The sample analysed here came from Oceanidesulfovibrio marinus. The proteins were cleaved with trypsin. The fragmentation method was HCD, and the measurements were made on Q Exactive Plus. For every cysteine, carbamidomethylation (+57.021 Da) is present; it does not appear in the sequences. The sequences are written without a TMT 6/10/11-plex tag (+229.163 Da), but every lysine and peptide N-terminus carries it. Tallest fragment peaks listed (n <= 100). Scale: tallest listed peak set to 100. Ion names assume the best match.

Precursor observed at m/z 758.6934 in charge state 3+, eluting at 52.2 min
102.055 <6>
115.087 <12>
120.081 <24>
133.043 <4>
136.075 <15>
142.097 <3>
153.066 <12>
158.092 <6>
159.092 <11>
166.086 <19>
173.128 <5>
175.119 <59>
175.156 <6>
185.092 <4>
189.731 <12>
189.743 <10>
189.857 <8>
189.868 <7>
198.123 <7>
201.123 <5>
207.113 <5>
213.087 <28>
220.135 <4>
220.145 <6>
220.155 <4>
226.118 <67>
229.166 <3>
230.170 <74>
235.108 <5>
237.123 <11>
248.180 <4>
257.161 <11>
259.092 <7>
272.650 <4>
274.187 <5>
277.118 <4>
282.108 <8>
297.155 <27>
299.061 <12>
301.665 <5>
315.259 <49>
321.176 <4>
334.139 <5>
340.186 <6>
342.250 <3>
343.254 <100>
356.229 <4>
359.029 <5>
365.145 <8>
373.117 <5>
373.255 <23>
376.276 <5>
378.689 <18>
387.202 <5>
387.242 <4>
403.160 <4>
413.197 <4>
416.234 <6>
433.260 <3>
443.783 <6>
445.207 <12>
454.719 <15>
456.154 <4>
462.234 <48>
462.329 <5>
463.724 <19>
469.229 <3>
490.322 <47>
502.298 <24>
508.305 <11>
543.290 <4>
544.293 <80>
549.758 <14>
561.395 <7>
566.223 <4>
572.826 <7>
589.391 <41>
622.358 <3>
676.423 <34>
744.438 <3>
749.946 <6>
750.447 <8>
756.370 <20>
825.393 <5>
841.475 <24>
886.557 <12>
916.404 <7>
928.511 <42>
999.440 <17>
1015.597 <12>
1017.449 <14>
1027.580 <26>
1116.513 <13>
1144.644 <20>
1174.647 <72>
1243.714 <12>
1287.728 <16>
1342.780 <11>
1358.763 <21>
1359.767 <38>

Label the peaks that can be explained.
544.293 [b3], 230.170 [whole tag], 462.234 [y4], 120.081 [Imm-F], 756.370 [b5], 166.086 [y1], 999.440 [b7-18], 136.075 [Imm-Y], 1017.449 [b7], 1116.513 [b8], 445.207 [y4-17], 237.123 [y2], 916.404 [b6], 416.234 [b2], 102.055 [Imm-E], 133.043 [Imm-C(cam)]

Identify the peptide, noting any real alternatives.
DAQPDCTVISFEGYPQAF (99%)

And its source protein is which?
Amino acid ABC transporter substrate-binding protein (DQK91_12575, A0A6P1ZHA6), residues 158 to 175.

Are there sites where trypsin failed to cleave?
Zero.

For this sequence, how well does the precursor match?
Theoretical m/z = 758.6911, thus error = +3.1 ppm.